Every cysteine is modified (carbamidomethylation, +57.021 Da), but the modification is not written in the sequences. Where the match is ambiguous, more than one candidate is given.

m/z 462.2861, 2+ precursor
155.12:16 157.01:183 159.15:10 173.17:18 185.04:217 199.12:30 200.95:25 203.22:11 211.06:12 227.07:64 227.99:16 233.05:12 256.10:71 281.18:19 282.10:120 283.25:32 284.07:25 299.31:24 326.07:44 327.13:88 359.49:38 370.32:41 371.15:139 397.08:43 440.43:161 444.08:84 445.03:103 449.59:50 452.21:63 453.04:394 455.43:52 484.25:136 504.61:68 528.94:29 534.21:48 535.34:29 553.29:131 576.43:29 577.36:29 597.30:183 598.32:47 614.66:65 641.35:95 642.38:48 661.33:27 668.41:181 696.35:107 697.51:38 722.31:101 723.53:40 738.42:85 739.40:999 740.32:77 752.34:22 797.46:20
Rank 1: AIAALISEK(+8.01)
Certainty: 99%
PTMs: a heavy SILAC label on K9
Calculated monoisotopic mass: 922.5579 Da
Precursor error: -0.3 ppm
Explained intensity: 63%
Bond coverage: 7 of 8
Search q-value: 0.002
Protein: DnaJ homolog subfamily C member 10 (DNAJC10, Q8IXB1)
Neutral mass: 922.558 Da
Residues the ladder does not order: A1-I2
Identified fragments: 155.12 = y1, 157.01 = a2, 185.04 = b2, 256.10 = b3, 284.07 = y2, 327.13 = b4, 370.32 = y7++, 371.15 = y3, 453.04 = prec-H2O++, 484.25 = y4, 553.29 = b6, 597.30 = y5, 598.32 = y5 13C, 668.41 = y6, 722.31 = y7-NH3, 739.40 = y7, 740.32 = y7 13C

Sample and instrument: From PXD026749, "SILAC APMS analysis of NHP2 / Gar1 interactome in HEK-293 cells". Source organism: Homo sapiens. Affinity purification coupled to triple SILAC quantification was used to map the interactomes of the box H/ACA RNP core proteins NHP2 and GAR1 in human cells, to identify assembly intermediates and associated factors. GFP-tagged baits were induced for 3 h in stable cell lines, and GFP-Trap immunoprecipitates from differently labelled control and bait cells were pooled and analysed together. Experimental condition: strain: HEK293 Flp-In T-REx; material: GFP-Trap immunoprecipitate from whole-cell extract; treatment: doxycycline induction of GFP-tagged bait; time: 3 h induction; extract: SDS-PAGE gel slices, in-gel trypsin digest; mixed silac conditions: parental control cells (light), GFP-NHP2 (medium), GFP-GAR1 (heavy). Peptides were produced with trypsin as the protease. Data were collected on LTQ Orbitrap Elite. Fragment tolerance: 0.5 m/z.